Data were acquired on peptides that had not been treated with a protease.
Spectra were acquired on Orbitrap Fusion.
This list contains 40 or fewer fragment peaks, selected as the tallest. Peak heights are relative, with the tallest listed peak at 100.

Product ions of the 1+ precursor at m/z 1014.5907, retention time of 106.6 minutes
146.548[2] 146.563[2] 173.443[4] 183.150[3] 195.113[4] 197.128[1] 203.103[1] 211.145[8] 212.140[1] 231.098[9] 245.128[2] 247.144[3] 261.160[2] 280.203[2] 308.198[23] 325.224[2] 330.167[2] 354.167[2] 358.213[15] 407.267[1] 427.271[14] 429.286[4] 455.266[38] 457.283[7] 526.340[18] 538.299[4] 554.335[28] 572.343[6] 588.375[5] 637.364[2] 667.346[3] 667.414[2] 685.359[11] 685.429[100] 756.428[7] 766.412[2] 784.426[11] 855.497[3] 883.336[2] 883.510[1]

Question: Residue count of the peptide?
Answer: The peptide has 9 residues.

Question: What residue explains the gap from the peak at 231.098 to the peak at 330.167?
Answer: They sit 99.069 apart, and that matches valine (V) (residue mass 99.068).

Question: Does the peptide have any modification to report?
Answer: Nope.

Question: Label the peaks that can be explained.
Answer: 588.375 -> y5 | 685.429 -> y6 | 231.098 -> b2 | 330.167 -> b3 | 784.426 -> b7 | 766.412 -> b7-H2O | 203.103 -> a2 | 756.428 -> a7 | 308.198 -> int(PPL) | 358.213 -> int(PLF) | 407.267 -> int(VPPL) | 455.266 -> int(PPLF) | 457.283 -> int(PLFV) | 554.335 -> int(PPLFV)

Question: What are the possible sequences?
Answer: TEVPPLFVI
How sure: high
Lower-ranked matches: n/a

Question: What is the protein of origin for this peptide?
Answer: AP-3 complex subunit mu-1 (AP3M1, Q9Y2T2), residues 72 to 80; number of other genes with the same peptide: 1.